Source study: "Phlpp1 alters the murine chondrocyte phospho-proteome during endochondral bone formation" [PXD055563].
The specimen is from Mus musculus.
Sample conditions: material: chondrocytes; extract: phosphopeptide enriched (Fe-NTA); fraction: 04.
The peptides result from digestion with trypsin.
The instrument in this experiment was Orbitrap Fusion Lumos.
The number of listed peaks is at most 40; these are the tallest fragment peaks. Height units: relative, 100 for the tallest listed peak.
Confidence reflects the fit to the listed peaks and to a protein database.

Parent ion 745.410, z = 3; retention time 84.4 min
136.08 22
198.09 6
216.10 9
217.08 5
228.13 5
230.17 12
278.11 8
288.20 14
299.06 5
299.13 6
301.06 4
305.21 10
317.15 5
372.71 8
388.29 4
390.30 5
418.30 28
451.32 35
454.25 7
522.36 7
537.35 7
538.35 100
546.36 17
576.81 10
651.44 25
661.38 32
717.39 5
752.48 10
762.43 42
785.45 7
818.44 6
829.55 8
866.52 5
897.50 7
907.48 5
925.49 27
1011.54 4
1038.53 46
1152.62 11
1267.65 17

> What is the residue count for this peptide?
The peptide has 14 residues.

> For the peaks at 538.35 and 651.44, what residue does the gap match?
Spacing 113.09 -> leucine or isoleucine (L/I), residue mass 113.08.

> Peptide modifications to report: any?
Yes, specifically a TMTpro tag on the N-terminus and a TMTpro tag on K14.

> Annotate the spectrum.
136.08 is imm. Y; 198.09 is internal TN-H2O; 216.10 is internal TN; 217.08 is internal DT; 228.13 is internal NL; 278.11 is internal YN; 299.13 is internal TNT-H2O; 305.21 is tag ion; 317.15 is internal TNT; 390.30 is a1; 418.30 is b1; 451.32 is y1; 538.35 is y2; 546.36 is b2; 651.44 is y3; 661.38 is b3; 752.48 is y4; 762.43 is b4; 866.52 is y5; 897.50 is a5; 907.48 is b5-H2O; 925.49 is b5; 1152.62 is b7; 1267.65 is b8

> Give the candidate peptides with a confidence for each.
(tmtpro)-LQDTYNLDTNTISK(tmtpro)
Chance of being right: 99%